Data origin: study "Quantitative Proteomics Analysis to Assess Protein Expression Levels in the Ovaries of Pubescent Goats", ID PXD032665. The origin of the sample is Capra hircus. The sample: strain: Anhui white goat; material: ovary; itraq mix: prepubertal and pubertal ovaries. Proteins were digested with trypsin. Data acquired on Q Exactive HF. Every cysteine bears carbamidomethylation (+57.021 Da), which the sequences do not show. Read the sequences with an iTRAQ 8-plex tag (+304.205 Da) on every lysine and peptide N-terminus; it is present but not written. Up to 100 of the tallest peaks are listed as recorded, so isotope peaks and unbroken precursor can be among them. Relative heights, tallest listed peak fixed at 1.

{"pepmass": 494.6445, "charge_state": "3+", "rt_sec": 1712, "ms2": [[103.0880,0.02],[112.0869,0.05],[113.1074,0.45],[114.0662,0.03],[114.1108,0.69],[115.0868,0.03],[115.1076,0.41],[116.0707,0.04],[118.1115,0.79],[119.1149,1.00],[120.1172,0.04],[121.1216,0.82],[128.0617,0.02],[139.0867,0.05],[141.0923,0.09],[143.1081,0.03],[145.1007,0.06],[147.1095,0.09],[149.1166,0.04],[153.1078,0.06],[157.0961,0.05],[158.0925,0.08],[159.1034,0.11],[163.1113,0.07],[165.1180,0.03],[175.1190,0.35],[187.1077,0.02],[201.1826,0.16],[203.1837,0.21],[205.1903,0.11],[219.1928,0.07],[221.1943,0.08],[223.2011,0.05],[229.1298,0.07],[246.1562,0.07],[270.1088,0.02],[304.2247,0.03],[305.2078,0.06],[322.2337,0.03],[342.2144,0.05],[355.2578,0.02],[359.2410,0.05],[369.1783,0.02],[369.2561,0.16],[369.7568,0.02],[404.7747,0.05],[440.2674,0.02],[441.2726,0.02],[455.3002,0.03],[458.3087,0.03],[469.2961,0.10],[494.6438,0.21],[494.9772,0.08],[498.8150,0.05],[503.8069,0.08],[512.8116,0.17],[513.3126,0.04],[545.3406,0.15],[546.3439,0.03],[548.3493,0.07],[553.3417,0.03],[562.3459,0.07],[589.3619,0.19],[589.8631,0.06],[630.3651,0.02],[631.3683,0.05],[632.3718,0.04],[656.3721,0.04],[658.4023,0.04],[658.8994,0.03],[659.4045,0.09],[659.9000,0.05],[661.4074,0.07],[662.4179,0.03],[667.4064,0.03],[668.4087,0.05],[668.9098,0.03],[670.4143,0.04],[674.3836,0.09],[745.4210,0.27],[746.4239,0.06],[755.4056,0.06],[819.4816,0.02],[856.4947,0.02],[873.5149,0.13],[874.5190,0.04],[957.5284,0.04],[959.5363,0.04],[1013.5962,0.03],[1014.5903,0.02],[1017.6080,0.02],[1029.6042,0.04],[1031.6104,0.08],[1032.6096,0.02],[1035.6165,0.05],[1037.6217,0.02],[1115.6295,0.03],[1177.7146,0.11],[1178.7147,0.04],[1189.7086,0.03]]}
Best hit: KAESVLAR
Estimated probability: 0.99
PTMs: only the fixed ones
Chemical formula: C51[13C]14H116N18[15N]2O18
Theoretical neutral mass: 1480.9187 Da
Bonds covered: 7 of 7
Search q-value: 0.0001
Neutral mass: 1480.912 Da
Order not shown by the fragments: none
Explained peaks:
| m/z | ion |
|---|---|
| 175.12 | y1 |
| 246.16 | y2 |
| 359.24 | y3 |
| 458.31 | y4 |
| 545.34 | y5 |
| 674.38 | y6 |
| 745.42 | y7 |
| 369.26 | b1^2+ |
| 404.77 | b2^2+ |
| 469.30 | b3^2+ |
| 512.81 | b4^2+ |
| 562.35 | b5^2+ |
| 158.09 | y1-17 |
| 229.13 | y2-17 |
| 342.21 | y3-17 |
| 656.37 | y6-18 |
| 503.81 | b4-18^2+ |
| 553.34 | b5-18^2+ |
| 494.64 | precursor^3+ |
| 112.09 | Imm-R-17 |
| 113.11 | reporter |
| 114.11 | reporter |
| 115.11 | reporter |
| 118.11 | reporter |
| 119.11 | reporter |
| 120.12 | reporter |
| 121.12 | reporter |
| 369.76 | b1^2+ M+1 |
| 494.98 | precursor^3+ M+1 |
| 513.31 | b4^2+ M+1 |
| 546.34 | y5 M+1 |
| 746.42 | y7 M+1 |